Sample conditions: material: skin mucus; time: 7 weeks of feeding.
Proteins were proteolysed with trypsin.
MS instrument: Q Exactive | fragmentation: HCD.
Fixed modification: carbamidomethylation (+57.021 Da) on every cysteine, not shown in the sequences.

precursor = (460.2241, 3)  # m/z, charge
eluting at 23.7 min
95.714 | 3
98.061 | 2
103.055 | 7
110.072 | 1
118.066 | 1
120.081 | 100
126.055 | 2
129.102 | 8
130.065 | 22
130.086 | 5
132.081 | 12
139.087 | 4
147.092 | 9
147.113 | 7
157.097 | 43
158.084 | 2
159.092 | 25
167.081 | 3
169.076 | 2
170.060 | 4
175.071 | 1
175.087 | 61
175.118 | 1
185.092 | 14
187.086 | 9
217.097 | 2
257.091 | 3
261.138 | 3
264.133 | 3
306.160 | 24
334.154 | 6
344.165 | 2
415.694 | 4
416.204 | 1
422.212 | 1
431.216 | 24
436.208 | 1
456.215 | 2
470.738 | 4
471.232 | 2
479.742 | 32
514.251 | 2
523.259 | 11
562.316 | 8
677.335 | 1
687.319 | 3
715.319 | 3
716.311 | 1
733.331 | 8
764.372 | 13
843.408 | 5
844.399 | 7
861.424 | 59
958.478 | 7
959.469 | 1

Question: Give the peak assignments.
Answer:
120.081 immonium F
861.424 y7
157.097 int SP-CO
479.742 y8²⁺
159.092 immonium W
431.216 y7²⁺
306.160 a2
185.092 int SP
764.372 y6
523.259 y9²⁺
129.102 y1-H2O
562.316 y4
958.478 y8
147.113 y1
844.399 y7-NH3
334.154 b2
843.408 y7-H2O
130.086 y1-NH3
470.738 y8-H2O²⁺
715.319 int PSDRCV
167.081 int SP-H2O
514.251 y9-H2O²⁺
471.232 y8-NH3²⁺
677.335 y5
422.212 y7-H2O²⁺
416.204 int RCV

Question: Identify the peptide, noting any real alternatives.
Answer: FWSPPSDRCVK (prob. 99%)

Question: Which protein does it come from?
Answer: Mucin-5AC-like (LOC106598357, A0ABM3E984), residues 2269 to 2279; it is shared, with other genes numbering 3.

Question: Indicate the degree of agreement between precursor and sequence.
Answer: We calculate m/z 460.2239, so the error is +0.4 ppm.

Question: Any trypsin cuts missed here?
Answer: Yes; the enzyme missed 1, after R8.